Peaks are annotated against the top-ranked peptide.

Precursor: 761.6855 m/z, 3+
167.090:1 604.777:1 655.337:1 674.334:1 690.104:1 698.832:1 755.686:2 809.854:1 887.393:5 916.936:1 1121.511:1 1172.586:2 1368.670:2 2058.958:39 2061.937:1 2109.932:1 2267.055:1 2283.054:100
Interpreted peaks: 887.393 (y9), 1121.511 (y11 +PH), 604.777 (y12 2+ +S), 809.854 (y16 2+), 916.936 (y18 2+ +TL), 2058.958 (y20 +PE), 698.832 (b13 2+), 755.686 (precursor-H2O 3+), 2283.054 (precursor)
Putative peptide: SHPETLTHTASPHPGGAEEGDR - 0.90
PTMs: none | Error: +1.5 ppm | Intensity explained: 93% | Backbone bonds with an ion: 6 of 21 | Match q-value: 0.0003 | From protein: Ankyrin repeat and SAM domain-containing protein 1A (ANKS1A, Q92625) | Protein's organism: Homo sapiens | Order not shown by the fragments: S1-H2, P3-E4, T5-L6, T7-A10, P12-H13, P14-R22

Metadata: This one is from Homo sapiens. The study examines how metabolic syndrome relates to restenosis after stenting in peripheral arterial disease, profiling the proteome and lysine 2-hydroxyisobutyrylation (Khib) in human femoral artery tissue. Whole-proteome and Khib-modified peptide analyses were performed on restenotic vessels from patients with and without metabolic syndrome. The peptides come from proteins digested with trypsin. Spectrometer: timsTOF Pro. Processing: isotope clusters collapsed and converted to charge 1; other peaks left as measured.